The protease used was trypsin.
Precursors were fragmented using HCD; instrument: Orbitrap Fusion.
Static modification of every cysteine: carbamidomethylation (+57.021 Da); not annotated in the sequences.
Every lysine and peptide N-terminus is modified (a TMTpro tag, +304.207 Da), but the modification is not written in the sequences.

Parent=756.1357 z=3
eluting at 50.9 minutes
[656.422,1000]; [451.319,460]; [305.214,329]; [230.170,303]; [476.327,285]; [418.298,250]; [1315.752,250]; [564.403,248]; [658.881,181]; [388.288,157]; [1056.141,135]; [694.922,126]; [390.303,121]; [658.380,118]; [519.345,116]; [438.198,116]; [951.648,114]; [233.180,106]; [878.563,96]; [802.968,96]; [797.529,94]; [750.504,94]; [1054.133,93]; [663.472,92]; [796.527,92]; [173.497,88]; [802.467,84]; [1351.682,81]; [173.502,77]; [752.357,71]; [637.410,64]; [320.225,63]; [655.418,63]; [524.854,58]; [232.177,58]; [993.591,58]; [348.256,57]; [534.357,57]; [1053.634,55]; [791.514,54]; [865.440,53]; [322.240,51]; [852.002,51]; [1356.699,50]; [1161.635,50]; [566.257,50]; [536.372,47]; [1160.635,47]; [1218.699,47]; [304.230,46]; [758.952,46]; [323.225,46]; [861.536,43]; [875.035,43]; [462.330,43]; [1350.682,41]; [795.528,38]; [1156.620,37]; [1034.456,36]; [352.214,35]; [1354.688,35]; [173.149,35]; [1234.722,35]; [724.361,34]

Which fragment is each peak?
y1 +K (451.319) | y2 +I (564.403) | y3 +V (663.472) | y4 +S (750.504) | y5 +Q (878.563) | y6 +D (993.591) | y8 +PQ (1218.699) | y9 +P (1315.752) | y9(2+) (658.380) | b1 +I (418.298) | b2 +T (519.345) | b3 +K (951.648) | b3(2+) (476.327) | b4(2+) +P (524.854) | b6(2+) +PQ (637.410) | b7(2+) +D (694.922) | b8(2+) +Q (758.952) | b9(2+) +S (802.467) | b10(2+) +V (852.002) | y5-17 (861.536) | a1 (390.303) | internal-PPQD (438.198) | internal-PPQDQ (566.257) | tag ion (305.214) | y9(2+) 13C (658.881) | b9(2+) 13C (802.968)

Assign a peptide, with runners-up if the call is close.
ITKPPQDQSVIK, 0.99

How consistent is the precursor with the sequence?
Against the calculated m/z of 756.1365, the error is -1.1 ppm.

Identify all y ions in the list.
y1, y2, y3, y4, y5, y6, y8 and y9.